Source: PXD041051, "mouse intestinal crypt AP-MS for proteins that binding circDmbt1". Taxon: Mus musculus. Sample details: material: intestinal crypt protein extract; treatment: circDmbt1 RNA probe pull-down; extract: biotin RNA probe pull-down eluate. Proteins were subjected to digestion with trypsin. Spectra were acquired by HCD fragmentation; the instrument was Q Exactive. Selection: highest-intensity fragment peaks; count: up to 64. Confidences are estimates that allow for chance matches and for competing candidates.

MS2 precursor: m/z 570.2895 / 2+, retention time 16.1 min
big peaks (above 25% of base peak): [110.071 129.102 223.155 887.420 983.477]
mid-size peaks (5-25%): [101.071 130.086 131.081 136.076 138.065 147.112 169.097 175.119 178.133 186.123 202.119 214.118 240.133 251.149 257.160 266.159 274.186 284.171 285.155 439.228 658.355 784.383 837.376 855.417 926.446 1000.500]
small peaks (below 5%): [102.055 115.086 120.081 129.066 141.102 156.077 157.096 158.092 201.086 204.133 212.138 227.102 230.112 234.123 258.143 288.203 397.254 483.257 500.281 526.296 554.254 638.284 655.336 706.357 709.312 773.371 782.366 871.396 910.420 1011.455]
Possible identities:
- (+57.02)-VGAAEEELHK, very likely
Molecular formula: C48H78N14O18
Mass error: +2.3 ppm
Matched intensity: 64%
Bond coverage: 9 of 9
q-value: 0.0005
Protein match: Ribosome-binding protein 1 (Rrbp1, Q99PL5)
Species: Mus musculus
Neutral mass: 1138.564 Da
Stretches of unproven order: none
Peak annotations:
- 147.112: y1+
- 284.171: y2+
- 397.254: y3+
- 526.296: y4+
- 655.336: y5+
- 784.383: y6+
- 855.417: y7+
- 926.446: y8+
- 983.477: y9+
- 157.096: b1+
- 214.118: b2+
- 285.155: b3+
- 130.086: y1-NH3+
- 266.159: y2-H2O+
- 129.102: a1+
- 186.123: a2+
- 257.160: a3+
- 101.071: GA-CO internal
- 129.066: GA internal
- 201.086: AE internal
- 223.155: LH-CO internal
- 251.149: LH internal
- 102.055: immonium E
- 110.071: immonium H